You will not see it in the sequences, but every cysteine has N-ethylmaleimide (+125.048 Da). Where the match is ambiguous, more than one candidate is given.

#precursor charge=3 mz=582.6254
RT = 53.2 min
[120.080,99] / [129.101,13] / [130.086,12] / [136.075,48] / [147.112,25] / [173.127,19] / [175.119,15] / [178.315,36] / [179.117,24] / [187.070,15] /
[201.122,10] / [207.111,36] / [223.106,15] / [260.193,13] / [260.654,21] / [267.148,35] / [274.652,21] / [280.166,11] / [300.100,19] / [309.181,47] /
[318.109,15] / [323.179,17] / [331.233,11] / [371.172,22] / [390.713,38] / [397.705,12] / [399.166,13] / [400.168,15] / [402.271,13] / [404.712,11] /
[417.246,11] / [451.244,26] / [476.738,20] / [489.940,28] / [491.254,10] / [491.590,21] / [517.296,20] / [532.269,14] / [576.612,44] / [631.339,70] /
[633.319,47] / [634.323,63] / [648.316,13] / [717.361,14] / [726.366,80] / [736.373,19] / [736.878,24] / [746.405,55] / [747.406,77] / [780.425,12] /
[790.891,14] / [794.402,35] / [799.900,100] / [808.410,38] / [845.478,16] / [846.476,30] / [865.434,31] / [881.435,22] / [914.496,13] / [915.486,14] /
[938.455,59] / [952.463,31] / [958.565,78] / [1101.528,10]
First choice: FFRPPYGSYNDAALK
Certainty: 0.99
Mods: none
Elemental formula: C83H116N20O22
Calculated monoisotopic mass: 1744.8573 Da
Explained intensity: 50%
Residues whose order the peaks leave open: none
Ion assignments: 120.080 Imm-F; 129.101 y1-H2O; 130.086 y1-NH3; 136.075 Imm-Y; 147.112 y1; 187.070 int(DA); 260.193 y2; 267.148 a2; 274.652 b4++; 323.179 b5++; 331.233 y3; 397.705 y7++; 402.271 y4; 404.712 b6++; 451.244 b3; 476.738 b8++; 517.296 y5; 631.339 y6; 648.316 y12++; 717.361 y13-H2O++; 726.366 y13++; 790.891 y14-H2O++; 794.402 y7; 799.900 y14++; 808.410 b6; 865.434 b7; 881.435 y8; 938.455 y9; 952.463 b8; 1101.528 y10

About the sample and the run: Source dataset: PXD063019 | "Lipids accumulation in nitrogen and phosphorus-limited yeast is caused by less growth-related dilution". The study's record names Yarrowia lipolytica and Rhodotorula toruloides. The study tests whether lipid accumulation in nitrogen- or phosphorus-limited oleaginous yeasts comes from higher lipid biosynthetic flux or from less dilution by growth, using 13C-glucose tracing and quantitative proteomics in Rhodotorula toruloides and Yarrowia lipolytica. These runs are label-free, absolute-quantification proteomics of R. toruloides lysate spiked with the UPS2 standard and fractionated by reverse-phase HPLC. The protease here was trypsin. Ions fragmented via HCD.